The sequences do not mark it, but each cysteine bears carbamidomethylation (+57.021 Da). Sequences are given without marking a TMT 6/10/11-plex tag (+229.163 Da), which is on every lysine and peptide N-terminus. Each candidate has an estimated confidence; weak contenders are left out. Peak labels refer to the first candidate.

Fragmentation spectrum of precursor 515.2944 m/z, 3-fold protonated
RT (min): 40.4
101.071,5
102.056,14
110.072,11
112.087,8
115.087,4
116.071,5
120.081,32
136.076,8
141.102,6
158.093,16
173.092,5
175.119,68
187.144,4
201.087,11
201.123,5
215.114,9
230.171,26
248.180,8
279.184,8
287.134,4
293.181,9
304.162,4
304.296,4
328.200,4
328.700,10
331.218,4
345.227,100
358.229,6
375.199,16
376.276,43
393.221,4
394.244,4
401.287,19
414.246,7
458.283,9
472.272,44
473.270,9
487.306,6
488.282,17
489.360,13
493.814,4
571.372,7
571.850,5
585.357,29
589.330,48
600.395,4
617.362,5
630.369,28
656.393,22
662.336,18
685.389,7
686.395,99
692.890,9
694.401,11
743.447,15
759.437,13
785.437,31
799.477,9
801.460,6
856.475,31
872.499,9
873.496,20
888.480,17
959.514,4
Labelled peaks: 175.119 y1, 304.162 y2, 375.199 y3, 488.282 y4, 589.330 y5, 759.437 y7, 888.480 y8, 959.514 y9, 358.229 b1, 472.272 b2, 585.357 b3, 656.393 b4, 785.437 b5, 856.475 b6, 158.093 y1-17, 287.134 y2-17, 101.071 immonium Q, 102.056 immonium E, 112.087 immonium R-17, 230.171 cleaved tag
Top candidate: QNLAEAVTLAER
Estimated confidence: 99%
Could also be: none
Modified residues: only the fixed ones
Molecular formula: C63[13C]4H115N18[15N]O22
Precursor mass error: +2.9 ppm
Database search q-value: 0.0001
From protein: Golgin subfamily A member 5 (Golga5, Q3ZU82)
Observed mass: 1542.861 Da
Order not shown by the fragments: none

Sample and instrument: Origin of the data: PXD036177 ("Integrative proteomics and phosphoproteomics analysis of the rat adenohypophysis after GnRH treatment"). The specimen is from Rattus norvegicus. Sample details: material: adenohypophysis; multiplexed conditions: negative control and GnRH (gonadorelin) treated. Proteins were proteolysed with trypsin. For these measurements the instrument was Q Exactive HF and fragmentation was done by HCD.